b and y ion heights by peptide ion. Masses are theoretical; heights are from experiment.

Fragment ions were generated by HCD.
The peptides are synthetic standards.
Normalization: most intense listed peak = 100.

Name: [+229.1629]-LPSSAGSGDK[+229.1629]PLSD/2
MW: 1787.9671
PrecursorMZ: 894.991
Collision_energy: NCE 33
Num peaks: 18
343.254 100 b1
431.214 6 y4
614.371 6 b4
679.888 30 b10²⁺
685.408 4 b5
723.867 17 y13²⁺
784.956 14 b12²⁺
788.472 49 y5
828.472 14 b13²⁺
903.498 2 y6
960.520 5 y7
1001.510 39 b9
1047.552 6 y8
1104.573 12 y9
1175.611 6 y10
1262.643 7 y11
1349.675 5 y12
1446.727 54 y13

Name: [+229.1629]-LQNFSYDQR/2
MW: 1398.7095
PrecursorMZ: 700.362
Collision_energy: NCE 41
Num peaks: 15
175.119 28 y1
303.178 100 y2
343.254 24 b1
418.204 2 y3
471.313 20 b2
581.268 3 y4
585.356 23 b3
668.300 2 y5
732.424 10 b4
815.368 3 y6
819.456 10 b5
929.411 3 y7
982.520 1 b6
1057.470 3 y8
1097.547 8 b7

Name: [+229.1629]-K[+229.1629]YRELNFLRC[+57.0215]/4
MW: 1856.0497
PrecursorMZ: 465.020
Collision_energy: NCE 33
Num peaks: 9
179.048 50 y1
335.150 50 y2
345.883 50 b4³⁺
421.592 100 b6³⁺
448.234 100 y3
470.615 100 b7³⁺
508.310 50 b8³⁺
595.302 100 y4
709.345 50 y5

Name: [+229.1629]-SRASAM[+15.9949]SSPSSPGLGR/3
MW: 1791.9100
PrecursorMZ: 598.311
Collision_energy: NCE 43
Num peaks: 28
175.119 68 y1
232.140 19 y2
237.155 25 b2²⁺
250.153 23 y5²⁺
272.674 7 b3²⁺
316.190 17 b4²⁺
317.202 7 b1
345.224 8 y3
351.708 18 b5²⁺
385.711 21 y8²⁺
402.246 32 y4
425.226 8 b6²⁺
468.742 8 b7²⁺
473.303 3 b2
499.299 100 y5
512.258 15 b8²⁺
544.340 1 b3
586.331 46 y6
604.301 7 b10²⁺
631.372 4 b4
647.817 8 b11²⁺
673.363 51 y7
702.410 6 b5
724.854 2 b13²⁺
770.416 93 y8
857.448 22 y9
944.480 15 y10
1023.509 2 b8

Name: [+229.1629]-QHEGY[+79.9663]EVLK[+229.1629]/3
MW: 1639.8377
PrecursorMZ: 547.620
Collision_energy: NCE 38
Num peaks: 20
245.184 2 y2²⁺
248.147 14 b2²⁺
312.669 17 b3²⁺
341.180 56 b4²⁺
358.229 21 b1
376.276 87 y1
462.694 88 b5²⁺
489.360 100 y2
495.288 32 b2
527.216 86 b6²⁺
576.750 8 b7²⁺
588.428 30 y3
624.330 14 b3
642.315 3 y8²⁺
681.352 9 b4
717.471 18 y4
924.381 4 b5
960.500 5 y5
1017.522 5 y6
1053.424 8 b6

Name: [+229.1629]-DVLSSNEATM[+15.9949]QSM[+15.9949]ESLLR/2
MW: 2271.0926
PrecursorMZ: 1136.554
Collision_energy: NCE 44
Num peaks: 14
175.119 28 y1
288.203 4 y2
345.197 100 b1
401.287 7 y3
444.266 46 b2
488.319 17 y4
557.350 32 b3
617.362 7 y5
644.382 17 b4
731.414 9 b5
845.457 13 b6
974.499 13 b7
1045.536 9 b8
1146.584 4 b9

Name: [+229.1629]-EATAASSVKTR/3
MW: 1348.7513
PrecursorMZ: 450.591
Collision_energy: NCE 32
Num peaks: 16
175.119 46 y1
276.167 11 y2
295.685 10 y5²⁺
339.201 20 y6²⁺
359.213 9 b1
374.719 9 y7²⁺
404.262 33 y3
430.250 19 b2
503.330 22 y4
531.298 65 b3
590.362 53 y5
602.335 100 b4
673.372 42 b5
677.394 65 y6
748.431 23 y7
819.468 19 y8

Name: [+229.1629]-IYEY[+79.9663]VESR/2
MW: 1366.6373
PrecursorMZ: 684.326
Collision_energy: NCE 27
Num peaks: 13
175.119 17 y1
262.151 100 y2
343.254 42 b1
391.194 3 y3
490.262 1 y4
506.318 8 b2
733.292 8 y5
862.334 4 y6
878.390 4 b4
977.458 9 b5
1025.398 26 y7
1106.501 43 b6
1193.533 6 b7

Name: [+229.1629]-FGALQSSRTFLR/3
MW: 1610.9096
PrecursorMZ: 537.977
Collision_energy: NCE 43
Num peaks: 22
175.119 93 y1
288.203 8 y2
346.714 1 y5²⁺
377.239 12 b1
390.230 3 y6²⁺
433.746 3 y7²⁺
434.260 37 b2
435.271 15 y3
497.775 2 y8²⁺
505.297 100 b3
536.319 18 y4
538.806 8 b8²⁺
554.317 2 y9²⁺
589.330 7 b9²⁺
589.836 4 y10²⁺
618.381 29 b4
662.864 6 b10²⁺
719.406 6 b11²⁺
746.440 6 b5
833.472 2 b6
866.484 1 y7
920.504 2 b7

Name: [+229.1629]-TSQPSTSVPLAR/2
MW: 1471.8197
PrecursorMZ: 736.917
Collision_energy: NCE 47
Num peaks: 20
175.119 100 y1
246.156 14 y2
331.218 50 b1
359.240 3 y3
418.250 46 b2
456.293 48 y4
528.296 10 y10²⁺
546.308 79 b3
555.361 8 y5
642.393 7 y6
730.393 7 b5
743.441 4 y7
830.473 5 y8
831.441 9 b6
918.473 11 b7
927.526 16 y9
1017.541 1 b8
1055.584 1 y10
1142.616 3 y11
1298.715 1 b11

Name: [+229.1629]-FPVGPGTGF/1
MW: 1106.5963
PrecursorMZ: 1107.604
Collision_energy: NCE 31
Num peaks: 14
324.155 4 y3
377.239 91 b1
381.177 1 y4
474.291 24 b2
478.230 42 y5
535.251 60 y6
573.360 75 b3
630.381 56 b4
634.320 4 y7
727.434 2 b5
731.372 100 y8
784.456 10 b6
885.503 17 b7
942.525 10 b8